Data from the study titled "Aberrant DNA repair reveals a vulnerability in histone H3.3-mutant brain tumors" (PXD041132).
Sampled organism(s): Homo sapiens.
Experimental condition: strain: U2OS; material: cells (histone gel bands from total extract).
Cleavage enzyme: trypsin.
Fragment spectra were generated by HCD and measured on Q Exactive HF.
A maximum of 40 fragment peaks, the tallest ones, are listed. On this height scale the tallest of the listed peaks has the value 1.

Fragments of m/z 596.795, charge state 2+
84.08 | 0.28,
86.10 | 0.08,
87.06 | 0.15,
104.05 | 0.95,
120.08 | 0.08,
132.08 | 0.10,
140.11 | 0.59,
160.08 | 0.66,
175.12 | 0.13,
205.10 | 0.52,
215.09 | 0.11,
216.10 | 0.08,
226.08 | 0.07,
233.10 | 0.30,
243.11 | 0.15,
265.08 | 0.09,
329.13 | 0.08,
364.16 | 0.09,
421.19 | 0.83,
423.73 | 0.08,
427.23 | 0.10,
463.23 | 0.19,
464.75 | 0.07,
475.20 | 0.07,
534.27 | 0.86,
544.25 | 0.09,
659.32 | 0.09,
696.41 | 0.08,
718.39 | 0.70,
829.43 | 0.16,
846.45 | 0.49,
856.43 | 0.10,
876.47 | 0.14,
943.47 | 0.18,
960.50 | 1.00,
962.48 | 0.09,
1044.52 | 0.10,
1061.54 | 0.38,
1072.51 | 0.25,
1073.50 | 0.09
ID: MTNQK(+56.03)IRMD (90%)
Calculated monoisotopic mass: 1191.5740 Da
Bond coverage: 7 of 8
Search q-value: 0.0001
Taxon: Homo sapiens
Order not shown by the fragments: M8-D9
Fragment annotation:
84.08 | 0.28 [?],
86.10 | 0.08 [imm(L/I)],
87.06 | 0.15 [imm(N)],
104.05 | 0.95 [imm(M)],
120.08 | 0.08 [?],
132.08 | 0.10 [?],
140.11 | 0.59 [?],
160.08 | 0.66 [?],
175.12 | 0.13 [?],
205.10 | 0.52 [a2],
215.09 | 0.11 [b2-H2O],
216.10 | 0.08 [TN internal],
226.08 | 0.07 [?],
233.10 | 0.30 [b2],
243.11 | 0.15 [NQ internal],
265.08 | 0.09 [y2],
329.13 | 0.08 [b3-H2O],
364.16 | 0.09 [?],
421.19 | 0.83 [y3],
423.73 | 0.08 [y6++],
427.23 | 0.10 [NQK(+56.03) internal],
463.23 | 0.19 [?],
464.75 | 0.07 [b7++],
475.20 | 0.07 [b4],
534.27 | 0.86 [y4],
544.25 | 0.09 [?],
659.32 | 0.09 [b5],
696.41 | 0.08 [?],
718.39 | 0.70 [y5],
829.43 | 0.16 [y6-NH3],
846.45 | 0.49 [y6],
856.43 | 0.10 [?],
876.47 | 0.14 [?],
943.47 | 0.18 [y7-NH3],
960.50 | 1.00 [y7],
962.48 | 0.09 [?],
1044.52 | 0.10 [y8-NH3],
1061.54 | 0.38 [y8],
1072.51 | 0.25 [?],
1073.50 | 0.09 [?]